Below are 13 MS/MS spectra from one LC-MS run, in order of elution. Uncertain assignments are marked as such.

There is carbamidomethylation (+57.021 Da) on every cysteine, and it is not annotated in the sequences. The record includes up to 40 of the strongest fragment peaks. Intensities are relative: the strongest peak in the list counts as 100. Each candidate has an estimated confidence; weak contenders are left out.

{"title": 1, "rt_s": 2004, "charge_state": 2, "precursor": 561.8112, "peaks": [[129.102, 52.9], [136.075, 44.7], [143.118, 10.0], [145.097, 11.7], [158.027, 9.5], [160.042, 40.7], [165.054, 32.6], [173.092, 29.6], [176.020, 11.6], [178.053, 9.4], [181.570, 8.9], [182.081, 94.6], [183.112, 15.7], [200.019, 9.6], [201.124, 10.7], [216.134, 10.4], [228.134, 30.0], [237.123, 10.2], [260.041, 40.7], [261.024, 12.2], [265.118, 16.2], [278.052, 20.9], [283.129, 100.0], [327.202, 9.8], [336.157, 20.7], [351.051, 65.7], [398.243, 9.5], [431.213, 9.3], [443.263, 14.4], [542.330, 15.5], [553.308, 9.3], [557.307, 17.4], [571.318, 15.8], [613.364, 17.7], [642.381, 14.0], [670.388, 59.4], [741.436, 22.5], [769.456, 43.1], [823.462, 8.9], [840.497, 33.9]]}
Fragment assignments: 283.129 y_2, 182.081 y_1, 670.388 b_7, 136.075 imm. Y, 769.456 b_8, 840.497 b_9, 228.134 b_2, 173.092 int. AT, 336.157 y_3-H2O, 265.118 y_2-H2O, 571.318 b_6, 443.263 b_4, 145.097 int. AT-CO, 216.134 int. SK, 327.202 int. GAVV, 823.462 b_9-NH3
Peptide matches:
  LNSKGAVVATY (99%)

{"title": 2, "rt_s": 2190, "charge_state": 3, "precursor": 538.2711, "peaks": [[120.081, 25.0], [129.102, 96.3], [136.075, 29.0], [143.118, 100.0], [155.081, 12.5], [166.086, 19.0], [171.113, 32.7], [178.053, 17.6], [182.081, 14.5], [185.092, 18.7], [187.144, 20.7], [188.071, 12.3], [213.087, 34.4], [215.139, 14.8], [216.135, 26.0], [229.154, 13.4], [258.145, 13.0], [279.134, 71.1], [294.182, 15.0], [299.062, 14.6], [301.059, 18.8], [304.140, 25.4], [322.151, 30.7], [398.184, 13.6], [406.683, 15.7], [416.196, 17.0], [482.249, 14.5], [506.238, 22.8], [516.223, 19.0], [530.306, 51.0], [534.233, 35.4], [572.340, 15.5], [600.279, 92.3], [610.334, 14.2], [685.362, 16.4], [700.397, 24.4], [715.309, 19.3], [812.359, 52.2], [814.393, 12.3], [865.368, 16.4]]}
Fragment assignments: 143.118 a_2, 600.279 y_5, 279.134 y_2, 812.359 y_7, 534.233 int. PDPSH, 213.087 int. PD, 171.113 b_2, 322.151 int. PSH, 136.075 imm. Y, 216.135 int. SK, 304.140 int. PSH-H2O, 700.397 b_7, 715.309 y_6, 185.092 int. PS, 416.196 y_3, 406.683 y_7++, 572.340 b_6, 182.081 y_1, 398.184 y_3-H2O, 258.145 b_3
Peptide matches:
  GISKSVQTPDPSHPY (99%)

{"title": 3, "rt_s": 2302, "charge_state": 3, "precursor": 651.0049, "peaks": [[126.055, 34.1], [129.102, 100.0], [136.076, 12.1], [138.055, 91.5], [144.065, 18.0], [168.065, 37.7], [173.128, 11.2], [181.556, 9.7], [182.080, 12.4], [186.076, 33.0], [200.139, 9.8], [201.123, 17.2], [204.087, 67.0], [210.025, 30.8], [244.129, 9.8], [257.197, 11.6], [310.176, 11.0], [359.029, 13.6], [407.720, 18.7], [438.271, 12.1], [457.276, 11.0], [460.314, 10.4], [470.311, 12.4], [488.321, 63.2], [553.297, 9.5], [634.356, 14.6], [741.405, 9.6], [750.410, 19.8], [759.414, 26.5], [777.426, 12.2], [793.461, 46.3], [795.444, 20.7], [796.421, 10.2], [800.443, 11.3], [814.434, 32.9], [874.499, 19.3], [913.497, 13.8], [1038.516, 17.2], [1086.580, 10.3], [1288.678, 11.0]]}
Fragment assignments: 129.102 b_2++, 814.434 b_7, 407.720 b_7++, 1038.516 y_8, 913.497 b_8, 182.080 y_1, 136.076 imm. Y, 438.271 y_3, 257.197 b_2, 310.176 y_2, 457.276 b_4, 796.421 b_7-H2O, 553.297 y_4
Peptide matches:
  KKEAELDVNEELDKKY (99%)

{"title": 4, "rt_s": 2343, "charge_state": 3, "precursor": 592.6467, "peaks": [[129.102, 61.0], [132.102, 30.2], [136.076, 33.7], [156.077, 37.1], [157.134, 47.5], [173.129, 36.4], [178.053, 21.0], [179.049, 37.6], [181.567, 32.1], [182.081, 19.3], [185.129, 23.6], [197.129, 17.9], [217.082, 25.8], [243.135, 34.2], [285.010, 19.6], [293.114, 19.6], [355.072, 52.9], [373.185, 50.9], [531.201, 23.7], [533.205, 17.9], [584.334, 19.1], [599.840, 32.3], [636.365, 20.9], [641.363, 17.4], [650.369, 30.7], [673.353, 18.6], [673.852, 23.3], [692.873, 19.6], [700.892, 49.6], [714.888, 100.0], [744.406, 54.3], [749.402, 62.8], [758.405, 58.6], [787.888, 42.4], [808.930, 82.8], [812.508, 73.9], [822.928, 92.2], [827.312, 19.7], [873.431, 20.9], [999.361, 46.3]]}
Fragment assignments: 714.888 b_13++, 822.928 b_15++, 749.402 b_14-H2O++, 758.405 b_14++, 243.135 y_2-H2O, 599.840 b_11++, 650.369 b_12++, 132.102 y_1, 673.852 y_12++, 641.363 b_12-H2O++
Peptide matches:
  ATTRIRSQIGNTESEL (90%)

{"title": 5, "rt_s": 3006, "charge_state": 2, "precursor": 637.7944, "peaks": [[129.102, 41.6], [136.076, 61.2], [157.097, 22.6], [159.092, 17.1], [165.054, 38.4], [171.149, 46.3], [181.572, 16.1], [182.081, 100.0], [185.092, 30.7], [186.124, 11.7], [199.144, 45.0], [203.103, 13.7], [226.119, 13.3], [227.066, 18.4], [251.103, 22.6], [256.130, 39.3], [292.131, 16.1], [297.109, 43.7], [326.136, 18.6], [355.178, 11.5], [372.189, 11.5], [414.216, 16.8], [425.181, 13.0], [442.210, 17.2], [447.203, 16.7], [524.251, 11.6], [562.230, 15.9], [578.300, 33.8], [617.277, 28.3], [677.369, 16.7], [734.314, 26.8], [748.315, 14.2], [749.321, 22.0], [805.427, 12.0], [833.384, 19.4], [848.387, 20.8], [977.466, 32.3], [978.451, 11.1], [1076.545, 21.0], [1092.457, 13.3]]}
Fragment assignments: 182.081 y_1, 136.076 imm. Y, 256.130 b_3, 185.092 b_2, 734.314 y_6, 157.097 a_2, 833.384 y_7, 442.210 b_4, 159.092 imm. W, 414.216 a_4, 447.203 y_3, 292.131 y_2-H2O, 562.230 y_4, 425.181 int. TADH, 355.178 int. PAW
Peptide matches:
  SPAWVTADHQY (99%)

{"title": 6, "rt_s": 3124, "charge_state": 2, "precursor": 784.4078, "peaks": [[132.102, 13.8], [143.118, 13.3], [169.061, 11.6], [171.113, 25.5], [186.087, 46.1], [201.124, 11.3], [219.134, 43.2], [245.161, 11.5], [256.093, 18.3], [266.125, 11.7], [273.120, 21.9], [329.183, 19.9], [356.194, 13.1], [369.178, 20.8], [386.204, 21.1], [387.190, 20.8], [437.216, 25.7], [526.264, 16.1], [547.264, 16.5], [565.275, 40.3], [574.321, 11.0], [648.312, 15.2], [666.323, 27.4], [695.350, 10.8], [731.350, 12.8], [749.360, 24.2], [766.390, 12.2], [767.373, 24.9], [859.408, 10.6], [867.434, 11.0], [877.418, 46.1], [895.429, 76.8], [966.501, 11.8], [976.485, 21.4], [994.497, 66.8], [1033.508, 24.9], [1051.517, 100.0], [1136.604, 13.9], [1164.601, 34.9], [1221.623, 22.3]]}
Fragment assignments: 1051.517 b_10, 895.429 b_8, 994.497 b_9, 186.087 int. GQ, 877.418 b_8-H2O, 219.134 y_2, 565.275 b_5, 1164.601 b_11, 666.323 b_6, 437.216 b_4, 171.113 int. AV, 1033.508 b_10-H2O, 767.373 b_7, 749.360 b_7-H2O, 1221.623 b_12, 273.120 int. GQS, 976.485 b_9-H2O, 386.204 y_4-H2O, 387.190 y_4-NH3, 329.183 y_3-H2O, 547.264 b_5-H2O, 526.264 b_10++, 648.312 b_6-H2O, 1136.604 a_11, 132.102 y_1, 143.118 int. AV-CO, 356.194 int. GLGQ, 966.501 a_9, 266.125 int. HQ, 201.124 y_2-H2O, 574.321 y_6, 867.434 a_8
Peptide matches:
  EAVHQTTQVGLGQSL (99%)

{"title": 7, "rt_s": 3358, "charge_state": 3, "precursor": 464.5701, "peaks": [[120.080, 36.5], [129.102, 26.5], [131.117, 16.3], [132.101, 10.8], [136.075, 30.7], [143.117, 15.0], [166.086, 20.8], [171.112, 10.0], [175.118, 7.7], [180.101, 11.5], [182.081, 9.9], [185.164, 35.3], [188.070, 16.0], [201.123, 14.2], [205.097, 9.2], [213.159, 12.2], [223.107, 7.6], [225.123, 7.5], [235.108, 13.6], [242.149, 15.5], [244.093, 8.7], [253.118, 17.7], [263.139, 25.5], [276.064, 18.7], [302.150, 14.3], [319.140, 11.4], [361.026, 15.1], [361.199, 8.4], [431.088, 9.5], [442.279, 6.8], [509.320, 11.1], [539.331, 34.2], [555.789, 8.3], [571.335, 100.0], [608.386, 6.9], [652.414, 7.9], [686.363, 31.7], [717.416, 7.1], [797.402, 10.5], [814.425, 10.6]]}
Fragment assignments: 120.080 imm. F, 185.164 a_2, 136.075 imm. Y, 213.159 b_2, 319.140 y_2, 182.081 y_1
Peptide matches:
  VIDFNKENIHY (90%)

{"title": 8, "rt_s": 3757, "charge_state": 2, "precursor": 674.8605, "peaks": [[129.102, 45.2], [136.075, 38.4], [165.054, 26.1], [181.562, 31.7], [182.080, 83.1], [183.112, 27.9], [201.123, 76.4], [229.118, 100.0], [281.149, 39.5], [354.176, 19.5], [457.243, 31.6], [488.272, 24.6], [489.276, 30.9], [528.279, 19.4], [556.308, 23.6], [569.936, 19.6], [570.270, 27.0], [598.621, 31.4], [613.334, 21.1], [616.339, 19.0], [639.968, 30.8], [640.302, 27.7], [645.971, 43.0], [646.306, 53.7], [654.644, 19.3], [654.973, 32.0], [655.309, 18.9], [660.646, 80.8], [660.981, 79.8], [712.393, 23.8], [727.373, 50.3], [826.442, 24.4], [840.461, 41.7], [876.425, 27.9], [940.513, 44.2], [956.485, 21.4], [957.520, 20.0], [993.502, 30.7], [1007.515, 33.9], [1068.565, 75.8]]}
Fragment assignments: 229.118 b_2, 182.080 y_1, 201.123 a_2, 1068.565 b_11, 940.513 b_10, 281.149 y_2, 136.075 imm. Y, 1007.515 y_10, 457.243 int. KEAQ
Peptide matches:
  LDLGGGVKEAQVY (90%)

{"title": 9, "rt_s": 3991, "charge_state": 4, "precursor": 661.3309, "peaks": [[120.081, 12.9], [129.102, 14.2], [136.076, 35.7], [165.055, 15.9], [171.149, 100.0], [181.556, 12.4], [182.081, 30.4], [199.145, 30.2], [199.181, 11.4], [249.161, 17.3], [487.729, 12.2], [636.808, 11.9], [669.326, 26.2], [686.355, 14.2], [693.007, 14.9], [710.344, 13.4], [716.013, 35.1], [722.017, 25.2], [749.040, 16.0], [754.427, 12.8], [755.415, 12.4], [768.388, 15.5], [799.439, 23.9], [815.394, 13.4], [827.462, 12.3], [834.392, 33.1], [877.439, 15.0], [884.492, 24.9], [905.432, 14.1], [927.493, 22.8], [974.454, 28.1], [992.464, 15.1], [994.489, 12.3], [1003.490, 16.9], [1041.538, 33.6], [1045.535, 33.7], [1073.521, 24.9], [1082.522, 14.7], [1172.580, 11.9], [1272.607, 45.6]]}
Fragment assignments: 171.149 a_2, 1272.607 y_11, 136.076 imm. Y, 182.081 y_1, 199.145 b_2, 884.492 b_8, 815.394 y_21+++, 827.462 b_7, 636.808 y_11++, 1172.580 b_21-H2O++
Peptide matches:
  VVTERIEGIQNMPNVRDHDASVY (60%)

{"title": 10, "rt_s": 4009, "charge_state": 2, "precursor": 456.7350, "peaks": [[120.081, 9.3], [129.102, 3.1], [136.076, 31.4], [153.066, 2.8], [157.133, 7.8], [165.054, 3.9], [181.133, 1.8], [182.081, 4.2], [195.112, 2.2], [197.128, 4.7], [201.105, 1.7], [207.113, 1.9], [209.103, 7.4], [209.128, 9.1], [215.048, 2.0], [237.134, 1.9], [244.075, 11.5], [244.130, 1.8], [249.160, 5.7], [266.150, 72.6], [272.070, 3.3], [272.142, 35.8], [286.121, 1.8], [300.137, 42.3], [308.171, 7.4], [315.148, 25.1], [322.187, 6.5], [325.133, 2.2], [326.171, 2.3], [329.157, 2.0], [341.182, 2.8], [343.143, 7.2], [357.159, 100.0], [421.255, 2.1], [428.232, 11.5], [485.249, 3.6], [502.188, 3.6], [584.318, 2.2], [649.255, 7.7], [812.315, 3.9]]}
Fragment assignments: 136.076 imm. Y, 120.081 imm. F, 249.160 a_2, 182.081 y_1, 485.249 b_4, 584.318 b_5
Peptide matches:
  YLAHVFY (90%)

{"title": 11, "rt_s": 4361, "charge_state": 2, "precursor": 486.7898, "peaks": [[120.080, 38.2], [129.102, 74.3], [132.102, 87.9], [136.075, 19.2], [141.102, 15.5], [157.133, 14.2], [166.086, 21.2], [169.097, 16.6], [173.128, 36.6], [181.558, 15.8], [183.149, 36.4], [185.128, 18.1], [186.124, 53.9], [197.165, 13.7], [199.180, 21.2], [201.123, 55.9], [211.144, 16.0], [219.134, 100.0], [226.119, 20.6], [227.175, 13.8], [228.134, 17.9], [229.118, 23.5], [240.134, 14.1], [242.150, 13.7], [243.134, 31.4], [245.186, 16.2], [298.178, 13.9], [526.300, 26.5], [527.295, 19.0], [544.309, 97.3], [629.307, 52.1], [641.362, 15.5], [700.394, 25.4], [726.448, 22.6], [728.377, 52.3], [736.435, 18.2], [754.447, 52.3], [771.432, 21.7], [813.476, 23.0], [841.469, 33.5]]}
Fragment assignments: 219.134 y_2, 544.309 b_5, 132.102 y_1, 201.123 y_2-H2O, 754.447 b_7, 841.469 b_8, 526.300 b_5-H2O, 726.448 a_7, 736.435 b_7-H2O, 641.362 b_6, 298.178 int. PIS
Peptide matches:
  KSNTLPISL (99%)

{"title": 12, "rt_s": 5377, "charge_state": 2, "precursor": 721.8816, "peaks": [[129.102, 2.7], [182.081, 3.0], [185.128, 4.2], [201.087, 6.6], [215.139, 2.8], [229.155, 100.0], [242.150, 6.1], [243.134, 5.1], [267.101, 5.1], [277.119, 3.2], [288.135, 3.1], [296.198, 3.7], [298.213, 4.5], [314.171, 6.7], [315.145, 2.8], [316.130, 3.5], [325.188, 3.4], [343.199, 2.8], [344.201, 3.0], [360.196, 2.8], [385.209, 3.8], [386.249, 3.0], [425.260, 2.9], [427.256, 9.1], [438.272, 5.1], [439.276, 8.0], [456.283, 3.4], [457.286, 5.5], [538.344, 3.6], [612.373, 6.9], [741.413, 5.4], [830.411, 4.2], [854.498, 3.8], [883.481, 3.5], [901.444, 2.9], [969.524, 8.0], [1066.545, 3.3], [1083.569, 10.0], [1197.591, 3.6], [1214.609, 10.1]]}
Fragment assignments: 229.155 y_2, 1214.609 b_11, 1083.569 b_10, 969.524 b_9, 612.373 b_6, 314.171 b_3, 201.087 b_2, 741.413 b_7, 243.134 int. EI, 185.128 int. IA, 385.209 b_4, 854.498 b_8, 1197.591 b_11-NH3, 1066.545 b_10-NH3, 215.139 int. EI-CO, 360.196 y_3
Peptide matches:
  AEIAKVELDNMPL (99%)

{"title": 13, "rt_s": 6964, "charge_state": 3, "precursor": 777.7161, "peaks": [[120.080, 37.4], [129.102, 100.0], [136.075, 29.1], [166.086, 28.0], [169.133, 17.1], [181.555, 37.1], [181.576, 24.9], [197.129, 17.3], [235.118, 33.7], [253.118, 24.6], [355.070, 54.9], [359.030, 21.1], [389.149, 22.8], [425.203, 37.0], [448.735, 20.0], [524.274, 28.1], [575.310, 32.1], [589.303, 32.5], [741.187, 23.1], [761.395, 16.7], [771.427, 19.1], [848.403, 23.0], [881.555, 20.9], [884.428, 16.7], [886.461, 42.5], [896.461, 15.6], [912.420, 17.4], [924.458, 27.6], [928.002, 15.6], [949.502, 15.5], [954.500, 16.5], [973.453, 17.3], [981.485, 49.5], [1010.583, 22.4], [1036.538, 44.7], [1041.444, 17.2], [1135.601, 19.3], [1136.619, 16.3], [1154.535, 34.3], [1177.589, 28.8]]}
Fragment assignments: 981.485 b_8, 120.080 imm. F, 425.203 y_3, 1154.535 y_9, 589.303 b_10++, 136.075 imm. Y, 1177.589 b_10, 524.274 y_4, 924.458 b_7, 389.149 int. CDI, 912.420 y_7, 1041.444 y_8, 761.395 b_6, 896.461 a_7
Peptide matches:
  RAKFEEYGPVIECDIVKDY (90%)

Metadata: The sample originates from Homo sapiens. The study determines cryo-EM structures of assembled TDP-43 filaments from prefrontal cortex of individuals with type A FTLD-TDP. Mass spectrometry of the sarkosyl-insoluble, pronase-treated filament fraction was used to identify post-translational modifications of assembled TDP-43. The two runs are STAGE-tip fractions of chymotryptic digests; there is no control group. Digestion enzyme: chymotrypsin. Precursors were fragmented using HCD; instrument: Orbitrap Eclipse.